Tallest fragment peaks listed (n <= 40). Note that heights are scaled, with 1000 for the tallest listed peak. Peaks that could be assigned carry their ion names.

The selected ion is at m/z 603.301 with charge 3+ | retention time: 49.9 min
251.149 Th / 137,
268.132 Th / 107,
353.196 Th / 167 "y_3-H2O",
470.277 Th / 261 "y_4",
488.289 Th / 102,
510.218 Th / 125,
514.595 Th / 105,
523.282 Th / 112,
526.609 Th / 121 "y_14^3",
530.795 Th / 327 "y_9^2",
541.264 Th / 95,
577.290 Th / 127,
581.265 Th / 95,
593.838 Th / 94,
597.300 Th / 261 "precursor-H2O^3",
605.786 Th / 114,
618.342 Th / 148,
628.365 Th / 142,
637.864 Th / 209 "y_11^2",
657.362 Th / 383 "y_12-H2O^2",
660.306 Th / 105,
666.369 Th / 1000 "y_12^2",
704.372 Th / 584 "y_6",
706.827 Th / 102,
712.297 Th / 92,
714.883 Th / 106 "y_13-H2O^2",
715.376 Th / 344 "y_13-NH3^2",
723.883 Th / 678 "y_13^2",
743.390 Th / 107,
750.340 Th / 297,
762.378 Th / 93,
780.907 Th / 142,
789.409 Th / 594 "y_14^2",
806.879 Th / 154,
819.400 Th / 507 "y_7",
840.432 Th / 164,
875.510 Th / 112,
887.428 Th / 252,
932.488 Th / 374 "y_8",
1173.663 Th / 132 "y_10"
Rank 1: ETMDGTLKLDSFVSHK
How sure: 0.99
Modifications: none
Share of listed intensity explained: 66%
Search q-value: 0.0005
Precursor neutral mass: 1806.881 Da
Residues the ladder does not order: E1-T2, S11-F12, V13-K16

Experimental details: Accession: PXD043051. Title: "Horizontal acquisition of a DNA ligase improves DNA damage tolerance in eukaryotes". Organism: Adineta vaga. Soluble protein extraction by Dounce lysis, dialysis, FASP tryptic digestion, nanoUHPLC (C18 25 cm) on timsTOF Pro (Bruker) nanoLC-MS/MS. Sample conditions: material: whole animal soluble protein extract. Protease used: trypsin. What were the spectra measured on? timsTOF Pro.